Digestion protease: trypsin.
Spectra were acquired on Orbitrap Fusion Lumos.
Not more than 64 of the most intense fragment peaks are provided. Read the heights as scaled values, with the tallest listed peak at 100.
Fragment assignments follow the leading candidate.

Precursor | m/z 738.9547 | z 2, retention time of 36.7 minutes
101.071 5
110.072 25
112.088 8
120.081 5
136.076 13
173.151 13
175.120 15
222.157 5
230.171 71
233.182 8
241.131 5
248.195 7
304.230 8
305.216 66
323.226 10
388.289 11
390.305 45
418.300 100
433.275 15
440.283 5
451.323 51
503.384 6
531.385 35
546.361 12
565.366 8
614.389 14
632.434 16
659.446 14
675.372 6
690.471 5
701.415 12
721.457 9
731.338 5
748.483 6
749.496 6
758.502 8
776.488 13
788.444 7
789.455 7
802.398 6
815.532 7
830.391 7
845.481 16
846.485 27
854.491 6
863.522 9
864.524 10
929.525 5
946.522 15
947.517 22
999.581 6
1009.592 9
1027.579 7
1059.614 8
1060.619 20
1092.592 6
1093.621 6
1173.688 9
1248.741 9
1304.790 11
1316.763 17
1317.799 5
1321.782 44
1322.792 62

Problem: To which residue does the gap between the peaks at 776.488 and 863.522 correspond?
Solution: Peak-to-peak difference 87.034; matches serine (S), residue mass 87.032.

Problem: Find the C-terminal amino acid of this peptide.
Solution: The residue is lysine (K).

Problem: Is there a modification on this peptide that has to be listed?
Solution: Yes; a TMTpro tag on the N-terminus and a TMTpro tag on K8.

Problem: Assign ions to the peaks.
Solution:
b1 418.300
intact tag 305.216
y1 451.323
a1 390.305
b2 531.385
b3 632.434
y5 845.481
y6 946.522
y2 614.389
b5 776.488
Y immonium 136.076
y3 701.415
b6 863.522
y7 1059.614
y4 788.444
a2 503.384

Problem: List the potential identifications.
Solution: (+304.21)-LLTGSSYK(+304.21)
Est. probability: 99%

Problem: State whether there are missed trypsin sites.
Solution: Zero missed sites.

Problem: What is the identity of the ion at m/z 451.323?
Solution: Assignment for m/z 451.323: y1, i.e. the last residue (K), charge 1+.

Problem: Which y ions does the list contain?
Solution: y1, y2, y3, y4, y5, y6 and y7.

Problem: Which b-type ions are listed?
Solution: b1, b2, b3, b5 and b6.